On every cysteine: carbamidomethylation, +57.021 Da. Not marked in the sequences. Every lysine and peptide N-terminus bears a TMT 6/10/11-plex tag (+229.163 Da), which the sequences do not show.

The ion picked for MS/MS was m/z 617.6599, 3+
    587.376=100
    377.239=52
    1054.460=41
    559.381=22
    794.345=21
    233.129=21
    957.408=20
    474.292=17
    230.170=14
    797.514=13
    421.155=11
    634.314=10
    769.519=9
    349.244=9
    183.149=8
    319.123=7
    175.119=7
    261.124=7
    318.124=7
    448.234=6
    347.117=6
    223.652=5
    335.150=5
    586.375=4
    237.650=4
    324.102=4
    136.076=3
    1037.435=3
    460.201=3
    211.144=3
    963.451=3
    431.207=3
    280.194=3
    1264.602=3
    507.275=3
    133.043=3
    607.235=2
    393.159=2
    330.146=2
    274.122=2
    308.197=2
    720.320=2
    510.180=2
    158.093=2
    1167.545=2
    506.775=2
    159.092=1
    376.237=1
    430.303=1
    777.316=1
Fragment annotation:
175.119: y1
335.150: y2
448.234: y3
634.314: y4
794.345: y5
957.408: y6
1054.460: y7
1167.545: y8
1264.602: y9
377.239: b1
474.292: b2
587.376: b3
797.514: b5
158.093: y1-NH3
318.124: y2-NH3
431.207: y3-NH3
777.316: y5-NH3
1037.435: y7-NH3
349.244: a1
559.381: a3
769.519: a5
183.149: int(PI-CO)
211.144: int(PI)
233.129: int(PY-CO)
261.124: int(PY)
274.122: int(LC)
308.197: int(PIP)
319.123: int(CW-CO)
324.102: int(YC)
347.117: int(CW)
421.155: int(PYC)
460.201: int(CWL)
510.180: int(YCW)
607.235: int(PYCW)
720.320: int(PYCWL)
133.043: immonium C(cam)
136.076: immonium Y
159.092: immonium W
230.170: intact tag
Ranked matches:
1. FPIPLPYCWLCR (confidence 99%)
Theoretical neutral mass: 1849.9574 Da | Mass error: +0.2 ppm | Matched intensity: 94% | Cleavages seen: 11 of 11 | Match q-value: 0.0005 | Neutral mass: 1849.958 Da | Termini: one end was not made by the enzyme

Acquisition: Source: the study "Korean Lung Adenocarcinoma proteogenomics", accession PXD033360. Sample source (organism): Homo sapiens. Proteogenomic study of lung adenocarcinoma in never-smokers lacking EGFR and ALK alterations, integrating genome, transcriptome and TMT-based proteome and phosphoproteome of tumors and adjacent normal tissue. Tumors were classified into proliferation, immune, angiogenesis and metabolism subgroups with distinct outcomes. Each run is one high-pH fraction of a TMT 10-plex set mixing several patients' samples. Sample conditions: material: lung tissue; clinical group: never-smoker lung adenocarcinoma without EGFR or ALK alteration; extract: tryptic peptides, high-pH reversed-phase fraction, global proteome; fraction: 13. Protease for the digest: trypsin. Peptides were fragmented with HCD and the spectra were recorded on Q Exactive.